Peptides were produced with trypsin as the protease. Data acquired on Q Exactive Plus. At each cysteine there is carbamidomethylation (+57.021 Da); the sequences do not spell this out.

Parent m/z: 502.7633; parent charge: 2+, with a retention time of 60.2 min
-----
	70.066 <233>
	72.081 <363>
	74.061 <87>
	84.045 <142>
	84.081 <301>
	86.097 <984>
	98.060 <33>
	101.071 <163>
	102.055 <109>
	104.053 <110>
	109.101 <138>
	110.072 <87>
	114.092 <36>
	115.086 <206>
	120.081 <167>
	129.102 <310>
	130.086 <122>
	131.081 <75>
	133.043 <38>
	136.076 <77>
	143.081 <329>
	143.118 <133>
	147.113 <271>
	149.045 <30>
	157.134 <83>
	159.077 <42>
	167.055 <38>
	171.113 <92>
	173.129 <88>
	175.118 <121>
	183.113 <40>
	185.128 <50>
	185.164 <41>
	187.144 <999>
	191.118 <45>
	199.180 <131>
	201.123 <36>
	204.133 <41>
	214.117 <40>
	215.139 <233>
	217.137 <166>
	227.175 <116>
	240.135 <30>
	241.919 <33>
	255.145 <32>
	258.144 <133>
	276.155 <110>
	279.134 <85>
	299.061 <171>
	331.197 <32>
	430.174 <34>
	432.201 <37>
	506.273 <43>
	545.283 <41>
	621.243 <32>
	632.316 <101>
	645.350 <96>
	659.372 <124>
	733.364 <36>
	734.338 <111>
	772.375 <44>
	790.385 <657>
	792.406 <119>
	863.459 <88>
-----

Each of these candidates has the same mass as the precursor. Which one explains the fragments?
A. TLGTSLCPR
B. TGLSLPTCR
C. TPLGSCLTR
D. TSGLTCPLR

Candidate A, TLGTSLCPR. Matches among the b and y ions: 6 for A, 3 for B, 1 for C and 2 for D.

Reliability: 99%
Fragment assignments:
mz,ion
187.144,a(2)
86.097,immonium L/I
790.385,y(7)
70.066,immonium P
215.139,b(2)
175.118,y(1)
632.316,y(5)
74.061,a(1)
772.375,y(7)-H2O
545.283,y(4)
133.043,immonium C(cam)
432.201,y(3)
255.145,y(2)-NH3